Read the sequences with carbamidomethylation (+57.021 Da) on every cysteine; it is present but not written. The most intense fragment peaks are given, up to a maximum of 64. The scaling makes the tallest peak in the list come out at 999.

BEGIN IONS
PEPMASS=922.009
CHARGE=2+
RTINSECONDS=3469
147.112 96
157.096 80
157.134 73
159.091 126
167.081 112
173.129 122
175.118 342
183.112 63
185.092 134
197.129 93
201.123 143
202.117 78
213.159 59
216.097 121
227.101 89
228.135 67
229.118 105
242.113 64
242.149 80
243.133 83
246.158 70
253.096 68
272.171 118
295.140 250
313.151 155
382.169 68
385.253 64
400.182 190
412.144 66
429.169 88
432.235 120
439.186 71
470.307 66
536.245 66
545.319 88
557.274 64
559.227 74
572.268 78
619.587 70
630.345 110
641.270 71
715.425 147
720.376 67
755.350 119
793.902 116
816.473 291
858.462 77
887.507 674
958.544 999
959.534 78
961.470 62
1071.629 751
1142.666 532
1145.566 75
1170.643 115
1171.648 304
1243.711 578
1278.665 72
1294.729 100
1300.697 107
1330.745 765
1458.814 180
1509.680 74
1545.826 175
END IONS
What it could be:
* LSPSQSTALAATGLIWAR	confident
Formula: C82H135N23O25 | Explained intensity: 70% | Observed mass: 1842.003 Da
Explained peaks:
- y_9, 958.544
- y_13, 1330.745
- y_10, 1071.629
- y_8, 887.507
- y_12, 1243.711
- y_11, 1142.666
- y_1, 175.118
- y_7, 816.473
- internal PSQ-H2O, 295.140
- internal SPSQ, 400.182
- y_14, 1458.814
- y_15, 1545.826
- internal PSQ, 313.151
- y_6, 715.425
- b_2, 201.123
- internal SP, 185.092
- imm(W), 159.091
- a_2, 173.129
- internal SQ, 216.097
- y_3, 432.235
- b_8-NH3, 755.350
- internal SP-H2O, 167.081
- y_4, 545.319
- internal SP-CO, 157.096
- internal PSQSTA, 572.268
- y_2, 246.158
- b_2-H2O, 183.112

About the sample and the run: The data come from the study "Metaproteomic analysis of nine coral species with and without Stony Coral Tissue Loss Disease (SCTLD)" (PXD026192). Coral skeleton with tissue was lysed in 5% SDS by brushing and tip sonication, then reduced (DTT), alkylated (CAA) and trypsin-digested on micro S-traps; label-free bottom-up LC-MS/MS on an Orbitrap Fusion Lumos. Digestion protease: trypsin. Instrument: Orbitrap Fusion Lumos.